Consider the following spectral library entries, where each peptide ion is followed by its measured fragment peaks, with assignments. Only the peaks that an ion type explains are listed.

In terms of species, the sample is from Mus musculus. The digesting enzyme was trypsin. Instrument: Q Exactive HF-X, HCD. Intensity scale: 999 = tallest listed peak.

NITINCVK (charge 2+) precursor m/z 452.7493
72.081	181	imm V
74.061	29	imm T
84.081	173	imm K-NH3
86.097	804	imm L/I
87.056	59	a1
129.102	237	y1-H2O
130.087	96	y1-NH3
147.113	152	y1
187.144	72	internal IT-CO
200.139	999	a2
215.139	66	internal IT
218.058	73	internal NC
228.134	126	b2
246.181	57	y2
329.182	46	b3
331.140	30	internal INC
349.190	50	y3
432.191	92	internal TINC
446.206	39	y4-NH3
463.233	143	y4
576.315	68	y5
677.365	251	y6
Conf.: 0.99

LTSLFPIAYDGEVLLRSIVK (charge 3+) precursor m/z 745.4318
173.129	88	internal SL-CO
183.149	208	internal PI-CO
187.144	157	a2
197.129	110	b2-H2O
201.123	79	internal SL
211.144	138	internal PI
215.139	135	b2
233.166	42	internal LF-CO
245.129	37	internal FP
246.181	75	y2
261.161	44	internal LF
282.181	155	internal PIA
284.161	317	b3-H2O
302.170	108	b3
330.182	36	internal SLF-H2O
348.193	41	internal SLF
358.213	30	internal LFP
387.260	48	a4
397.246	76	b4-H2O
415.258	43	b4
429.250	32	internal FPIA
445.244	39	internal SLFP
449.238	44	internal TSLF
544.315	32	b5-H2O
560.272	97	internal PIAYD
602.400	55	y5
696.400	54	y12^2
715.491	41	y6
731.917	193	y13^2
788.459	69	y14^2
827.983	31	y15-H2O^2
836.987	999	y15^2
910.520	290	y16^2
927.642	67	y8
967.067	33	y17^2
1010.581	107	y18^2
1061.095	31	y19^2
1113.704	195	y10
1228.731	152	y11
1391.791	158	y12
1462.829	205	y13
1575.902	52	y14
1672.970	75	y15
Conf.: 0.99

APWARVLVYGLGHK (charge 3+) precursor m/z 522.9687
110.071	418	imm H
129.102	396	y1-H2O
130.086	190	y1-NH3
136.075	457	imm Y
141.102	363	a2
147.113	267	y1
159.092	107	imm W
169.097	235	b2
266.162	81	y2-H2O
284.172	82	y2
337.684	102	y6^2
341.193	206	y3
397.739	119	b7^2
493.287	142	y9^2
499.288	563	y13^3
511.298	336	y5
582.313	77	b5
606.865	254	y11^2
674.361	426	y6
681.380	87	b6
699.902	999	y12^2
723.429	92	internal PWARVL
748.435	262	y13^2
773.422	157	y7
794.463	133	b7
893.538	78	b8
Conf.: 0.99

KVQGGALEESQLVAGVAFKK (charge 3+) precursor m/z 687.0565
147.113	180	y1
186.088	76	internal QG
216.098	177	internal SQ
228.134	157	internal VQ
243.134	73	internal LE
275.208	122	y2
276.172	131	internal FK
299.170	78	internal GGAL
356.229	99	b3
392.221	102	b8^2
422.274	124	y3
456.742	159	b9^2
491.255	151	b10-H2O^2
493.315	198	y4
500.265	135	b10^2
541.312	186	b6
555.285	125	b11-H2O^2
564.291	139	b11^2
574.336	100	y11^2
620.831	157	b12^2
649.403	547	y6
654.396	340	b7
720.440	999	y7
783.437	386	b8
815.431	158	y16-NH3^2
819.508	901	y8
852.467	78	y17^2
907.979	78	y18-NH3^2
912.481	376	b9
932.594	409	y9
981.494	131	b10-H2O
982.480	82	b10-NH3
999.504	173	b10
1060.638	101	y10
1109.552	98	b11-H2O
1127.568	522	b11
1147.672	91	y11
1240.660	168	b12
Conf.: 0.99